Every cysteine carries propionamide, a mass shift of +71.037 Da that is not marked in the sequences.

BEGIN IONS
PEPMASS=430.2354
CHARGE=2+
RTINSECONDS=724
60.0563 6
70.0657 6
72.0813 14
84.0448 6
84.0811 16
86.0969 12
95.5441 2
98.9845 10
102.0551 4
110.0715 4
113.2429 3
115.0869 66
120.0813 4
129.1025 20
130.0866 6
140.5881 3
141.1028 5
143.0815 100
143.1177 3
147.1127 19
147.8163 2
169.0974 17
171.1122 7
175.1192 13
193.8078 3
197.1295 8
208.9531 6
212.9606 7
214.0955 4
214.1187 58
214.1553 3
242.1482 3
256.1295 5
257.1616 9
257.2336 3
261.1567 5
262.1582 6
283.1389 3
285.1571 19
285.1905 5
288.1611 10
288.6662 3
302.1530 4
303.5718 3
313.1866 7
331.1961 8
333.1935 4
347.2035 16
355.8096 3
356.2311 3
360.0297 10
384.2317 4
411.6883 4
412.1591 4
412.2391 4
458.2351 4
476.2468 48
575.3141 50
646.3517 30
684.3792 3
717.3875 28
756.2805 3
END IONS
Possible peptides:
- AAAAVETAR (secure)
Modified residues: none; Calculated monoisotopic mass: 858.4559 Da; Share of listed intensity explained: 66%; Bond coverage: 6 of 8; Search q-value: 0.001; Organism: Bos taurus; Neutral mass: 858.456 Da
Assignments:
- 175.1192: y1+
- 347.2035: y3+
- 476.2468: y4+
- 575.3141: y5+
- 288.1611: y5++
- 646.3517: y6+
- 717.3875: y7+
- 143.0815: b2+
- 214.1187: b3+
- 285.1571: b4+
- 458.2351: y4-H2O+
- 115.0869: a2+
- 257.1616: a4+
- 143.1177: internal AV-CO
- 171.1122: internal AV
- 242.1482: internal AAV
- 313.1866: internal AAAV
- 72.0813: imm(V)
- 84.0448: imm(E-H2O)
- 102.0551: imm(E)

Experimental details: Species sampled: Bos taurus. Sample conditions: strain: German Holstein; material: kidney cortex and medulla; medium: total mixed ration, 15% crude protein. For digestion, trypsin was used. Analysis was carried out on Q Exactive HF.